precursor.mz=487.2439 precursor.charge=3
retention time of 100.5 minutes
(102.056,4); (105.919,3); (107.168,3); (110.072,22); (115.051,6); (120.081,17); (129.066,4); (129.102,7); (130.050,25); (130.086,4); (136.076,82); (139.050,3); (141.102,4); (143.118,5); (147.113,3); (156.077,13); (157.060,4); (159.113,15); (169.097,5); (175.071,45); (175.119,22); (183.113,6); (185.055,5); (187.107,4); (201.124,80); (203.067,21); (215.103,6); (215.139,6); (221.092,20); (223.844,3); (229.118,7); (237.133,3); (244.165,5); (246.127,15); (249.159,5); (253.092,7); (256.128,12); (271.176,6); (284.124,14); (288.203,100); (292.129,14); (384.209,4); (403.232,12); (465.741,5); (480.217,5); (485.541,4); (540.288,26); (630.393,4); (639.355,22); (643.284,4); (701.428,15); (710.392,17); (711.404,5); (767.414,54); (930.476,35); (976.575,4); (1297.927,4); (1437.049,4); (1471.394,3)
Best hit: DSVDIYGAVHDLR, 99%
Theoretical neutral mass: 1458.7103 Da | Precursor mass error: -0.3 ppm | Cleavages seen: 9 of 12
Annotated peaks: 110.072 immonium H, 129.066 internal GA, 136.076 immonium Y, 159.113 internal SV-CO, 169.097 internal SV-H2O, 175.071 a2, 175.119 y1, 185.055 b2-H2O, 187.107 internal SV, 201.124 internal DI-CO, 203.067 b2, 215.103 internal VD, 221.092 internal YG, 229.118 internal DI, 237.133 internal VH, 253.092 internal HD, 271.176 y2-NH3, 284.124 b3-H2O, 288.203 y2, 292.129 internal YGA, 384.209 y7^2, 403.232 y3, 465.741 y8^2, 540.288 y4, 639.355 y5, 710.392 y6, 767.414 y7, 930.476 y8

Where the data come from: Derived from Homo sapiens. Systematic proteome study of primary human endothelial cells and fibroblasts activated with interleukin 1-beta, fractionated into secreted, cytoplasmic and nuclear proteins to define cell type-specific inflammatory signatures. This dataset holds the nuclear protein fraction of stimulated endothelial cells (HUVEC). Sample details: strain: HUVEC (primary human umbilical vein endothelial cells); material: endothelial cells; treatment: interleukin 1-beta; extract: nuclear protein fraction; method: label-free DDA, Q Exactive. The protein sample was treated with trypsin for digestion. Method used for fragmentation: HCD.